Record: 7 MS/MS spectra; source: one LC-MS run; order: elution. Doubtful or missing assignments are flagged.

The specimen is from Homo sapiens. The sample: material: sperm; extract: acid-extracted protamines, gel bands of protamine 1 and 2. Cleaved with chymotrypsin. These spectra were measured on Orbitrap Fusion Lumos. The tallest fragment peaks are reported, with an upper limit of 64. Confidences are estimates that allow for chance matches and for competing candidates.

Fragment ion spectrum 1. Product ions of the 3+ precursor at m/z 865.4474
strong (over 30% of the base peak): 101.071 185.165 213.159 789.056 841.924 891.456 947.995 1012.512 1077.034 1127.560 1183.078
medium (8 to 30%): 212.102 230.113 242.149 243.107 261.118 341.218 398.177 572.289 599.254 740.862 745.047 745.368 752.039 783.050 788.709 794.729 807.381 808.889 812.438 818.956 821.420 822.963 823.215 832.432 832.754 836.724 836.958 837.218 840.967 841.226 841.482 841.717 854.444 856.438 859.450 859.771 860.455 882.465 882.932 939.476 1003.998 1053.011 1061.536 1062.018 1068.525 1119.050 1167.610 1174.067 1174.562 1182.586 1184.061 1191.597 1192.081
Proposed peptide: VLQTEELVANKQQRETKNSHQN
Match probability: 99%
Monoisotopic mass: 2593.3208 Da
Intensity explained: 61%
Cleavages seen: 11 of 21
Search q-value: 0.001
Precursor neutral mass: 2593.320 Da
Termini: one end was not made by the enzyme
Peak labels: immonium Q (101.071); a2 (185.165); QT-H2O internal (212.102); b2 (213.159); QT internal (230.113); LQ internal (242.149); y4++ (243.107); y2 (261.118); b3 (341.218); y3 (398.177); y5 (599.254); y12-NH3++ (740.862); y19+++ (752.039); y20+++ (794.729); y14++ (841.924); parent-H2O+++ (859.450); parent-NH3+++ (859.771); y15-NH3++ (882.932); y15++ (891.456); y16-NH3++ (939.476); y16++ (947.995); y17-NH3++ (1003.998); y17++ (1012.512); y18-NH3++ (1068.525); y18++ (1077.034); y19-NH3++ (1119.050); y19++ (1127.560); b20++ (1167.610); y20-H2O++ (1182.586); y20-NH3++ (1183.078); y20++ (1191.597)

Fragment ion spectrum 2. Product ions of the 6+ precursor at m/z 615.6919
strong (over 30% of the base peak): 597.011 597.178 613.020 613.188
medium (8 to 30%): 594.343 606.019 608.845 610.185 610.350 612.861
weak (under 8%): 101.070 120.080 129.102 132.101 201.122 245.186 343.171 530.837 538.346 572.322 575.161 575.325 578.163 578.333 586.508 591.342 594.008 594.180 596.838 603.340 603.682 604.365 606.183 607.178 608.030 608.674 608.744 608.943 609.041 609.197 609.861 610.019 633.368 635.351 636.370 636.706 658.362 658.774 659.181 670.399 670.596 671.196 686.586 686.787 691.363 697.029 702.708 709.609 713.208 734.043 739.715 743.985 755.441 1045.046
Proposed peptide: [+42.0106]-SGRGKQGGKARAKSKSRSSRAGLQFPVGRIHRLL
Match probability: 25%
Precursor neutral mass: 3688.108 Da
Peak labels: immonium Q (101.070); immonium F (120.080); y1 (132.101); y2 (245.186); b3 (343.171); y9++ (530.837); y4 (538.346); y33^6 (594.180); y33^6 13C (594.343); y10++ (604.365); y17+++ (636.370); y17+++ 13C (636.706)

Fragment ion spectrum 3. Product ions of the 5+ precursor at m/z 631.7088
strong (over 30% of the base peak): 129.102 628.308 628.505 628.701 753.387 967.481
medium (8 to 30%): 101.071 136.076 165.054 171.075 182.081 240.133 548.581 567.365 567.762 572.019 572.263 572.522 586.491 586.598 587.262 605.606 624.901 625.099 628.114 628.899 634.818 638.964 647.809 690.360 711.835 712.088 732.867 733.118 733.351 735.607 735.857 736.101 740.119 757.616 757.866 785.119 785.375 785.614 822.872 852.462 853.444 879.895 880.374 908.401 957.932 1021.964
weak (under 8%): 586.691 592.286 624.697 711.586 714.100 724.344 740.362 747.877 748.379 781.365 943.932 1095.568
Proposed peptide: QSSSTEERRLHYGEN[+0.9840]GVQKDVSQRSIY
Match probability: 85%
Monoisotopic mass: 3153.5075 Da
Intensity explained: 50%
Cleavages seen: 7 of 26
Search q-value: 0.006
Precursor neutral mass: 3153.508 Da
Peak labels: a1 (101.071); immonium Y (136.076); y1 (182.081); parent-H2O^5 (628.114); parent-NH3^5 (628.308); parent-NH3^5 13C (628.505); parent-NH3^5 13C2 (628.701); parent-NH3^5 13C3 (628.899); b11-NH3++ (647.809); y12++ (690.360); y13++ (747.877); y13++ 13C (748.379); y6 (753.387); y7 (852.462); b15-NH3++ (879.895); b16-NH3++ (908.401); b17-NH3++ (957.932); y8 (967.481); b18-NH3++ (1021.964); y9 (1095.568)

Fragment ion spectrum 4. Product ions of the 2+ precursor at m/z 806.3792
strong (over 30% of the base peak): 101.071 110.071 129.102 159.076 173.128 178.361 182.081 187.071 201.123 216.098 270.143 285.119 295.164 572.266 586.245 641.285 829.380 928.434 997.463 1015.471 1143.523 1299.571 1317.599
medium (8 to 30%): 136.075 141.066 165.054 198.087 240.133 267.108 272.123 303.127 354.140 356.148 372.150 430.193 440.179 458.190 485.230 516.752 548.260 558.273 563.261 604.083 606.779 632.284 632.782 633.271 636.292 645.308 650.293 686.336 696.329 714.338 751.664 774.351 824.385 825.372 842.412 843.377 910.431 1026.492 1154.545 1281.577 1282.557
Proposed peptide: GEN[+0.9840]GVQKDVSQSSIY
Match probability: 95%
Monoisotopic mass: 1610.7424 Da
Intensity explained: 61%
Cleavages seen: 9 of 14
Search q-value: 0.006
Precursor neutral mass: 1610.744 Da
Peak labels: immonium Q (101.071); immonium Y (136.075); a2 (159.076); SI-CO internal (173.128); y1 (182.081); b2 (187.071); SQ-H2O internal (198.087); SI internal (201.123); SQ internal (216.098); N[+0.9840]GV internal (272.123); SQS-H2O internal (285.119); y2 (295.164); SQS internal (303.127); a5 (430.193); b5-H2O (440.179); b5 (458.190); b11-H2O++ (563.261); b11++ (572.266); b6 (586.245); b12-H2O++ (606.779); b13-H2O++ (650.293); b7-H2O (696.329); b7 (714.338); b9-H2O (910.431); b9 (928.434); b10-H2O (997.463); b10 (1015.471); b11 (1143.523); b13-H2O (1299.571); b13 (1317.599)

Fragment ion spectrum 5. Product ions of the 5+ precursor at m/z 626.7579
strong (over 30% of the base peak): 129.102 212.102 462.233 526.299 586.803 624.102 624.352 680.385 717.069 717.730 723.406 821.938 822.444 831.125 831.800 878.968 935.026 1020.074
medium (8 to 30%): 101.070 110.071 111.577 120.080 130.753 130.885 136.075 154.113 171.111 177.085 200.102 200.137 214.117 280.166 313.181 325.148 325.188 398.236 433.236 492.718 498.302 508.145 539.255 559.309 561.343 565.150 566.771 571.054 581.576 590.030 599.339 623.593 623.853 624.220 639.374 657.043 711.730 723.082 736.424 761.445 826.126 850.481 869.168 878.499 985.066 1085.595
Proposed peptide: IAQGGVLPNIQAVLLPKKTESHHHKAQSK
Match probability: 90%
Monoisotopic mass: 3128.7571 Da
Intensity explained: 39%
Cleavages seen: 12 of 28
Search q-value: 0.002
Precursor neutral mass: 3128.753 Da
Termini: one end was not made by the enzyme
Peak labels: immonium Q (101.070); immonium H (110.071); y1-H2O (129.102); GGV internal (214.117); b3 (313.181); LPN internal (325.188); y4 (433.236); a6 (498.302); b6 (526.299); y5 (561.343); b7 (639.374); y18+++ (680.385); y19+++ (723.082); b8 (736.424); y14++ (821.938); y14++ 13C (822.444); y22+++ (831.125); b9 (850.481); y15++ (878.499); y16++ (935.026); y18++ (1020.074)

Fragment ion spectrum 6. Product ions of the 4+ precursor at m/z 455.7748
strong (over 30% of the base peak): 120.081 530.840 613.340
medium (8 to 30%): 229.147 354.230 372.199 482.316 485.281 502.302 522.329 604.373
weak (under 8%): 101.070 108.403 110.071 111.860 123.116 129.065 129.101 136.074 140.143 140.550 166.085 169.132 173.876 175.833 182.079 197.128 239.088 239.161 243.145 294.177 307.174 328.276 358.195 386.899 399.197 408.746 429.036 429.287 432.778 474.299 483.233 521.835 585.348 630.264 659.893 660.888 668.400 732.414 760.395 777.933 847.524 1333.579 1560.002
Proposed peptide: SRAGLQFPVGRIHRLL
Match probability: 90%
Monoisotopic mass: 1819.0693 Da
Intensity explained: 72%
Cleavages seen: 6 of 15
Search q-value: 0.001
Precursor neutral mass: 1819.070 Da
Termini: one end was not made by the enzyme
Peak labels: immonium Q (101.070); immonium H (110.071); immonium F (120.081); AG internal (129.065); PV-CO internal (169.132); PV internal (197.128); b5++ (243.145); b6++ (307.174); y9+++ (354.230); b4 (372.199); y7++ (432.778); y8++ (482.316); b5 (485.281); y9-NH3++ (522.329); y9++ (530.840); a6 (585.348); y10++ (604.373); b6 (613.340); y11-NH3++ (659.893); y11++ (668.400); y7-NH3 (847.524)

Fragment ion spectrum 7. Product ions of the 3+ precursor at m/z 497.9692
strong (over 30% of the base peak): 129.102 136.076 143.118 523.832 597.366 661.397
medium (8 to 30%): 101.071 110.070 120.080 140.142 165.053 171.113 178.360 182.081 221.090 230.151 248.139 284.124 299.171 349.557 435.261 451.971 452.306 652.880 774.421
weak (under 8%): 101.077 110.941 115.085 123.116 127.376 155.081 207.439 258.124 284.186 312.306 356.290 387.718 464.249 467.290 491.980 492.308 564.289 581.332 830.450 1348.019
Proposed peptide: GLQFPVGRVHRLL
Match probability: 90%
Monoisotopic mass: 1490.8834 Da
Intensity explained: 56%
Cleavages seen: 3 of 12
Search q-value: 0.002
Precursor neutral mass: 1490.886 Da
Termini: one end was not made by the enzyme
Peak labels: immonium Q (101.071); immonium H (110.070); immonium F (120.080); a2 (143.118); b2 (171.113); b3 (299.171); y9++ (523.832); y10++ (597.366); y11-NH3++ (652.880); y11++ (661.397)